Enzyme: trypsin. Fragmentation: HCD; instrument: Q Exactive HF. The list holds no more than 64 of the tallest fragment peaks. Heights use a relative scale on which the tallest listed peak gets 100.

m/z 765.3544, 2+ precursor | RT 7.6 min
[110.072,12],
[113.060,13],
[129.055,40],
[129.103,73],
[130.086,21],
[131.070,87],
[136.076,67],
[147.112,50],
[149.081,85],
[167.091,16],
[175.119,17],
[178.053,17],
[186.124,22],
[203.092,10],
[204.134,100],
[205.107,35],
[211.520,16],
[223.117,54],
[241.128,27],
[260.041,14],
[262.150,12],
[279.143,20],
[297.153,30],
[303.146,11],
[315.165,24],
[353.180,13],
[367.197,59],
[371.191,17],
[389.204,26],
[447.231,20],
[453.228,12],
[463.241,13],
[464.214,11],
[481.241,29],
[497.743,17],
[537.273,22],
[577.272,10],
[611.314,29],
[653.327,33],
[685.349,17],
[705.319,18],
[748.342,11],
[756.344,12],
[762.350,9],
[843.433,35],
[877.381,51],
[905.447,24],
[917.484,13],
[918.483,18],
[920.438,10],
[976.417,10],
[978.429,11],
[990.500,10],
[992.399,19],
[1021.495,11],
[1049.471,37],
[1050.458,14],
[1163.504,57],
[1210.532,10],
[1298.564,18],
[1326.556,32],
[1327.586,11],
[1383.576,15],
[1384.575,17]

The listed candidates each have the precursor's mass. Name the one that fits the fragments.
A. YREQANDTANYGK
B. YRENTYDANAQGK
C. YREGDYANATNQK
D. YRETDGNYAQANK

A
Ion types: b and y; matched: 14 for A, 5 for B, 3 for C and 3 for D.

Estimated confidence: very strong
Peaks accounted for: 204.134 = y2; 129.103 = y1-18; 136.076 = imm(Y); 367.197 = y3; 1163.504 = b10; 877.381 = b7; 147.112 = y1; 1049.471 = b9; 653.327 = y6; 1326.556 = b11; 481.241 = y4; 186.124 = y2-18; 130.086 = y1-17; 1384.575 = b12 isotope; 1383.576 = b12; 756.344 = precursor-18^2+; 978.429 = b8; 464.214 = y4-17; 303.146 = b2-17; 577.272 = b4; 1210.532 = y11; 762.350 = b6